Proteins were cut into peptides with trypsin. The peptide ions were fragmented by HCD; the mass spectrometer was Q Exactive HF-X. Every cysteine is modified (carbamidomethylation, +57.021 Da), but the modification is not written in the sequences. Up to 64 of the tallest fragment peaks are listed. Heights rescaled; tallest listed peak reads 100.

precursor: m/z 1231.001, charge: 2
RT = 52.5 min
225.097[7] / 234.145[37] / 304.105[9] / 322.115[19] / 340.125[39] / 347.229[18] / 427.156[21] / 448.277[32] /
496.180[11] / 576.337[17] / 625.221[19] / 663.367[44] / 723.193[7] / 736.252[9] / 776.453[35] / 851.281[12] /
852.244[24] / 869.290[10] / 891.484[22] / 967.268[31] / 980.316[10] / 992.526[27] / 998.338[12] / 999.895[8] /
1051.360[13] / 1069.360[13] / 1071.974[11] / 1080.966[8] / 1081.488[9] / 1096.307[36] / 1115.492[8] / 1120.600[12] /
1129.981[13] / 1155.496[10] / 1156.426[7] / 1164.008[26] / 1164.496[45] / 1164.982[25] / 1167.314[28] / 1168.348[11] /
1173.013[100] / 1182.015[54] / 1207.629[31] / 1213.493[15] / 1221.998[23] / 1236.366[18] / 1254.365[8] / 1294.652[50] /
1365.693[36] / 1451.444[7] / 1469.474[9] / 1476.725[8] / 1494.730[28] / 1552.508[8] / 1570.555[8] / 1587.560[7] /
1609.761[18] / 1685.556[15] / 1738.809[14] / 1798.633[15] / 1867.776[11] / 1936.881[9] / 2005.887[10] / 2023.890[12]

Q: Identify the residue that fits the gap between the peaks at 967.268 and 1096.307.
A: With a residue mass of 129.043, glutamate (E) matches the gap of 129.039.

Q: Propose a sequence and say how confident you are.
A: DSHSS(ph)EEDEASSQTDLSQTISK
Match confidence: very likely, 90%
Other candidates: DSHS(ph)SEEDEASSQTDLSQTISK, long shot, 5%

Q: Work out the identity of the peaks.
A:
- 234.145: y2 +SK
- 347.229: y3 +I
- 448.277: y4 +T
- 576.337: y5 +Q
- 663.367: y6 +S
- 776.453: y7 +L
- 891.484: y8 +D
- 992.526: y9 +T
- 1120.600: y10 +Q
- 1207.629: y11 +S
- 1294.652: y12 +S
- 1365.693: y13 +A
- 1494.730: y14 +E
- 1609.761: y15 +D
- 1738.809: y16 +E
- 1129.981: y20 2+
- 340.125: b3 +DSH
- 427.156: b4 +S
- 723.193: b6 +S(ph)E
- 852.244: b7 +E
- 967.268: b8 +D
- 1096.307: b9 +E
- 1254.365: b11 +AS
- 1469.474: b13 +SQ
- 1685.556: b15 +TD
- 1798.633: b16 +L
- 1476.725: y14-H2O
- 1936.881: y18-H3PO4
- 2023.890: y19-H3PO4
- 1080.966: y20-H3PO4 2+
- 1164.496: y21-H2O 2+
- 1164.982: y21-NH3 2+
- 322.115: b3-H2O
- 496.180: b5-H3PO4
- 625.221: b6-H3PO4
- 869.290: b8-H3PO4
- 998.338: b9-H3PO4
- 1069.360: b10-H3PO4
- 1236.366: b11-H2O
- 1451.444: b13-H2O
- 1552.508: b14-H2O
- 1587.560: b15-H3PO4
- 1182.015: precursor-H3PO4 2+
- 1221.998: precursor-H2O 2+
- 225.097: SH internal

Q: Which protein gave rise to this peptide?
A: Torsin-1A-interacting protein 1 (TOR1AIP1, Q5JTV8), residues 153 to 174.

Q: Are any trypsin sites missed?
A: It has none.